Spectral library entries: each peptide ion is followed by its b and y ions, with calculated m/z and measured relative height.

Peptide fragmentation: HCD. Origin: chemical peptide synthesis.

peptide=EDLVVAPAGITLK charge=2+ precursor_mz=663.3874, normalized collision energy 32
699.440:100 <y_7>
869.545:98 <y_9>
358.161:90 <b_3>
245.077:80 <b_2>
770.477:73 <y_8>
457.229:24 <b_4>
968.614:22 <y_10>
361.245:21 <y_3>
147.113:16 <y_1>
350.224:11 <y_7^2>
531.350:9 <y_5>
260.197:5 <y_2>
627.335:4 <b_6>
385.742:4 <y_8^2>
1081.698:3 <y_11>
602.387:3 <y_6>
556.298:3 <b_5>
474.329:2 <y_4>

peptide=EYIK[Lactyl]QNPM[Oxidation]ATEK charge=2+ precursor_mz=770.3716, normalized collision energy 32
293.113:100 <b_2>
806.371:93 <y_7>
692.328:89 <y_6>
934.430:66 <y_8>
1134.546:39 <y_9>
147.113:33 <y_1>
595.276:27 <y_5>
377.203:18 <y_3>
567.777:15 <y_9^2>
448.240:13 <y_4>
1247.630:11 <y_10>
606.313:9 <b_4>
406.197:7 <b_3>
276.155:6 <y_2>
624.319:4 <y_10^2>
346.668:4 <y_6^2>

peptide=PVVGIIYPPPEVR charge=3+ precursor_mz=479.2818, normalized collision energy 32
694.388:100 <y_6>
597.336:72 <y_5>
466.302:66 <b_5>
500.283:49 <y_4>
347.698:46 <y_6^2>
299.171:37 <y_5^2>
197.128:37 <b_2>
579.386:35 <b_6>
353.218:33 <b_4>
296.197:18 <b_3>
175.119:17 <y_1>
274.187:15 <y_2>
857.452:12 <y_7>
742.450:12 <b_7>
250.645:8 <y_4^2>
202.119:5 <y_3^2>
403.230:3 <y_3>

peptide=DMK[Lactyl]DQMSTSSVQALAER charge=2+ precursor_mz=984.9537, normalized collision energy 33
175.119:100 <y_1>
1148.591:50 <y_11>
375.199:31 <y_3>
1061.559:30 <y_10>
447.191:19 <b_3>
1279.631:19 <y_12>
559.320:19 <y_5>
687.378:16 <y_6>
960.511:15 <y_9>

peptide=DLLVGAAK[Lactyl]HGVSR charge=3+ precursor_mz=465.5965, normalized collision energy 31
175.119:100 <y_1>
477.759:82 <y_9^2>
229.118:49 <b_2>
418.241:35 <y_4>
555.300:32 <y_5>
527.294:31 <y_10^2>
342.202:23 <b_3>
826.453:16 <y_7>
583.836:16 <y_11^2>
954.512:11 <y_9>
262.151:8 <y_2>
378.212:6 <y_6^2>
413.730:5 <y_7^2>
755.416:3 <y_6>
897.490:1 <y_8>
441.271:1 <b_4>
361.219:1 <y_3>

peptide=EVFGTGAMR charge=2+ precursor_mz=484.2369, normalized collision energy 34
739.356:100 <y_7>
592.287:75 <y_6>
175.119:51 <y_1>
434.218:36 <y_4>
535.266:27 <y_5>
229.118:15 <b_2>
306.159:7 <y_2>
377.197:5 <y_3>
838.424:4 <y_8>

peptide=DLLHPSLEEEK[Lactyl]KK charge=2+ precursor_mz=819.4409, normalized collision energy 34
1159.620:100 <y_9>
479.261:29 <b_4>
229.118:17 <b_2>
475.324:11 <y_3>
648.843:11 <y_10^2>
147.113:10 <y_1>
1062.568:10 <y_8>
1296.679:8 <y_10>
1163.558:8 <b_10>
275.208:7 <y_2>
580.314:7 <y_9^2>
1363.674:6 <b_11>
604.366:6 <y_4>
733.409:6 <y_5>
975.536:4 <y_7>
862.452:3 <y_6>
342.202:3 <b_3>
776.430:3 <b_7>
905.473:2 <b_8>
705.385:2 <y_11^2>

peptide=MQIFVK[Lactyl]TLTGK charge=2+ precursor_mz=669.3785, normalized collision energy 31
260.106:100 <b_2>
965.567:44 <y_8>
1078.651:32 <y_9>
719.430:28 <y_6>
373.190:27 <b_3>
818.498:22 <y_7>
519.314:19 <y_5>
305.182:17 <y_3>
418.266:11 <y_4>
204.134:11 <y_2>
147.113:4 <y_1>
483.287:3 <y_8^2>
409.753:2 <y_7^2>
1206.709:1 <y_10>
619.327:1 <b_5>
539.829:1 <y_9^2>
920.491:1 <b_7>
603.858:1 <y_10^2>
1033.575:1 <b_8>
1134.623:1 <b_9>

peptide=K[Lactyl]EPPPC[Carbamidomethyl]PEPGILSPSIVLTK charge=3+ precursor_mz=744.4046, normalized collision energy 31
757.482:100 <y_7>
1224.756:94 <y_12>
957.598:90 <y_9>
844.514:76 <y_8>
612.882:61 <y_12^2>
524.271:41 <b_4>
621.324:30 <b_5>
330.166:23 <b_2>
361.245:22 <y_3>
147.113:22 <y_1>
427.219:19 <b_3>
460.313:17 <y_4>
1127.703:15 <y_11>
1070.682:14 <y_10>
248.160:12 <y_2>
379.245:12 <y_7^2>
311.166:7 <b_5^2>
737.866:4 <b_13^2>
660.429:3 <y_6>
829.908:2 <b_15^2>
637.808:2 <b_11^2>
422.761:2 <y_8^2>
262.639:2 <b_4^2>
725.929:2 <y_14^2>
1043.050:1 <b_19^2>
935.985:1 <b_17^2>

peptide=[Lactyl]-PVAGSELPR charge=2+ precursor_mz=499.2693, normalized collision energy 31
170.081:100 <b_1>
729.389:61 <y_7>
269.150:48 <b_2>
658.352:46 <y_6>
828.457:20 <y_8>
175.119:18 <y_1>
272.172:10 <y_2>
340.187:9 <b_3>
385.256:8 <y_3>
601.330:7 <y_5>
514.298:5 <y_4>
397.208:4 <b_4>
613.283:2 <b_6>
726.367:2 <b_7>
484.240:1 <b_5>
365.198:1 <y_7^2>
301.169:1 <y_5^2>

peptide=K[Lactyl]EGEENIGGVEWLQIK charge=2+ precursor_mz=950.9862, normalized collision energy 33
1029.573:100 <y_9>
330.166:36 <b_2>
501.340:32 <y_4>
1571.806:27 <y_14>
816.461:26 <y_6>
388.255:23 <y_3>
687.419:23 <y_5>
1256.700:22 <y_11>
387.187:22 <b_3>
1142.657:21 <y_10>
972.551:19 <y_8>
260.197:19 <y_2>
147.113:17 <y_1>
1385.742:14 <y_12>
516.230:14 <b_4>
759.316:13 <b_6>
645.273:12 <b_5>
872.400:10 <b_7>
1214.554:9 <b_11>
915.530:8 <y_7>
1700.849:5 <y_15>

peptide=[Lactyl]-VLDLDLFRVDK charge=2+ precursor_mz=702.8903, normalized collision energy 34
1120.600:100 <y_9>
892.489:95 <y_7>
1005.573:76 <y_8>
777.462:60 <y_6>
172.097:47 <b_1>
285.181:45 <b_2>
400.208:38 <b_3>
664.378:33 <y_5>
1233.684:33 <y_10>
147.113:25 <y_1>
503.290:20 <y_8^2>
617.346:16 <y_10^2>
517.309:16 <y_4>
262.140:13 <y_2>
560.803:12 <y_9^2>
1258.668:10 <b_10>
361.208:8 <y_3>
513.292:6 <b_4>

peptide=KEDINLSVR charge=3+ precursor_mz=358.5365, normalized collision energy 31
361.219:100 <y_3>
274.187:60 <y_2>
175.119:48 <y_1>
474.303:30 <y_4>
486.256:28 <b_4>
600.299:23 <b_5>
373.172:18 <b_3>
258.145:8 <b_2>
713.383:6 <b_6>
588.346:4 <y_5>
237.655:2 <y_4^2>
137.597:1 <y_2^2>
181.113:1 <y_3^2>
300.653:1 <b_5^2>
294.677:1 <y_5^2>